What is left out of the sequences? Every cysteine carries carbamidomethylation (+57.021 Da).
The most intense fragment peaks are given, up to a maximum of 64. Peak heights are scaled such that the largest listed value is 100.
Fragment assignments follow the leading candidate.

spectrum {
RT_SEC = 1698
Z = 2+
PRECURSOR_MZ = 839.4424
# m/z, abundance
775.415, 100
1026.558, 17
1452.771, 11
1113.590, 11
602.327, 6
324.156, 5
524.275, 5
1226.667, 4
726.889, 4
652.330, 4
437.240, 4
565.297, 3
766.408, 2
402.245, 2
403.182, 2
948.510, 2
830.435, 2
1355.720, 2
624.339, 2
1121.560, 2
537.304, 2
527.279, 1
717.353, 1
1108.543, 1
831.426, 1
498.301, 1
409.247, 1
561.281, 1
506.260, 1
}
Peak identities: 402.245 y4, 602.327 y6, 717.353 y7, 830.435 y8, 1026.558 y10, 1113.590 y11, 1226.667 y12, 1355.720 y13, 1452.771 y14, 726.889 y14^2+, 775.415 y15^2+, 565.297 b6, 652.330 b7, 766.408 y15-H2O^2+, 537.304 a6, 624.339 a7, 324.156 internal-PPE, 437.240 internal-PPEL, 524.275 internal-PPELS
Top hit: GAPPELSPVLDAEGLGR
Probability: 0.99
Other possibilities: none
Molecular formula: C73H120N20O25; Monoisotopic mass: 1676.8733 Da; Precursor mass error: -1.8 ppm; Intensity explained: 93%; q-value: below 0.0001; Measured neutral mass: 1676.870 Da; Order not shown by the fragments: G1-A2, P8-V9, A12-E13, G14-R17

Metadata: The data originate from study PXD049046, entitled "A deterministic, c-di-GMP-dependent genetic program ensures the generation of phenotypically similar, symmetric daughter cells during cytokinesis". This one is from Myxococcus xanthus. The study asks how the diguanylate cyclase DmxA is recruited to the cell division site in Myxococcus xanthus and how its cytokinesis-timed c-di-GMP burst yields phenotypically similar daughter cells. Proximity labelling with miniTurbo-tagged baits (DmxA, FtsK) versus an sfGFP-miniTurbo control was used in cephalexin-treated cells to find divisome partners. Recorded for this sample: material: cells; treatment: biotin 100 µM and cephalexin 35 µg/ml; time: 4 h; medium: 1% CTT liquid medium; extract: streptavidin enrichment of biotinylated proteins, on-bead tryptic digest. Digestion of the proteins employed trypsin. Which instrument and fragmentation? Orbitrap Exploris 480 and HCD.